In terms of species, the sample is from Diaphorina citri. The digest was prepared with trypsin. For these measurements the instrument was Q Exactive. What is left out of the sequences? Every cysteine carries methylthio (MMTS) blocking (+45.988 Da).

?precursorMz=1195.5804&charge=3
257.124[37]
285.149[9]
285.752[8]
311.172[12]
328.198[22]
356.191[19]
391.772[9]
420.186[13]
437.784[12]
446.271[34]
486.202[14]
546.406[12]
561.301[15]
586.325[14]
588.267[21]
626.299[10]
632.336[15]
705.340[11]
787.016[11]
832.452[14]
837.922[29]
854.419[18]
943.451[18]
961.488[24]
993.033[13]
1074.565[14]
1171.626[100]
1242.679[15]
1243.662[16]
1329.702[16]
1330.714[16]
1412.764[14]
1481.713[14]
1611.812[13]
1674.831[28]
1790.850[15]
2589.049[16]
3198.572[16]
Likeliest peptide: AANVPVDFEPFFFSEVNPTM(+15.99)SAPLETVADSIAR (confidence 90%)
PTMs: oxidation on M20
Elemental formula: C162H242N38O52S
Calculated mass: 3583.7181 Da
Precursor error: +0.4 ppm
Backbone bonds with an ion: 14 of 32
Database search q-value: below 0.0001
Protein match: Isocitrate dehydrogenase [NAD] subunit, mitochondrial (LOC103514456, A0A1S3DA33)
Observed mass: 3583.719 Da
Assigned peaks: 257.124: b3, 311.172: int. NVP, 328.198: a4, 356.191: b4, 446.271: y4, 561.301: y5, 586.325: y11 2+, 588.267: int. PVDFE, 626.299: int. PFFFS, 632.336: y6, 832.452: y8, 837.922: y16 2+, 943.451: b9, 961.488: y9, 1074.565: y10, 1171.626: y11, 1242.679: y12, 1329.702: y13, 1330.714: y13 iso1, 1481.713: b13, 1674.831: y16